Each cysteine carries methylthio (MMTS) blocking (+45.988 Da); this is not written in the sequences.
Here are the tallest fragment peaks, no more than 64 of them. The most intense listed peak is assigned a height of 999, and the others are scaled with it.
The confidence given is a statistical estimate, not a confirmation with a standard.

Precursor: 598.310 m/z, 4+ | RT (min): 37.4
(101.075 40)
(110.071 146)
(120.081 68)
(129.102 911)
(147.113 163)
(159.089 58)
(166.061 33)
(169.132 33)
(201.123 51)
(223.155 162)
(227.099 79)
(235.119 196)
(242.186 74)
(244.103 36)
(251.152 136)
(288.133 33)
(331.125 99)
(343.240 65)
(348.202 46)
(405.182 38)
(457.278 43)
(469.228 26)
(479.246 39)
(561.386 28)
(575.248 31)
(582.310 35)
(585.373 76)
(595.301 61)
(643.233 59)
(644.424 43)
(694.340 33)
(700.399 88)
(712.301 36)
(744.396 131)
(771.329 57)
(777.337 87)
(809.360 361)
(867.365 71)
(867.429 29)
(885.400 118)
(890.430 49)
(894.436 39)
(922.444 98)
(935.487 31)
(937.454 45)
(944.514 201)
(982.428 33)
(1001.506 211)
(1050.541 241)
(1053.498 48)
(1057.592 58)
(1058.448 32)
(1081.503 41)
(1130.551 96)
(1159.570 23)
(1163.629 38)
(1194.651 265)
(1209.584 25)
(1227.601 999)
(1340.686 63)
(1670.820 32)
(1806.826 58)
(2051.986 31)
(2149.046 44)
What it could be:
#1 LKPHLMSQDIPEDWDKNPVK: 99%
PTMs: none | Formula: C107H168N28O32S | Explained intensity: 54% | Backbone bonds with an ion: 11 of 19 | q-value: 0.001 | Neutral mass: 2389.211 Da | Order not shown by the fragments: L1-K2, H4-M6, S7-D9, D13-W14, N17-V19
Annotation: imm. H at 110.07; y1-H2O at 129.10; y1 at 147.11; b2 at 242.19; internal SQD at 331.13; internal PHL at 348.20; y4 at 457.28; internal PHLM at 479.25; b10^2 at 582.31; y5 at 585.37; internal PEDWD at 643.23; internal PHLMSQ at 694.34; y6 at 700.40; internal PEDWDK at 771.33; y8 at 1001.51; b9 at 1050.54; y9 at 1130.55; b10 at 1163.63; y10-H2O at 1209.58; y10 at 1227.60; y11 at 1340.69; y14 at 1670.82; y17 at 2051.99; y18 at 2149.05

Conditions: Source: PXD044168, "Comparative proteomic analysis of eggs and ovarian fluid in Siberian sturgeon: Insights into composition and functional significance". In terms of species, the sample is from Acipenser baerii. The proteins had been digested by trypsin. Measurements were performed with Orbitrap Exploris 480 as the instrument.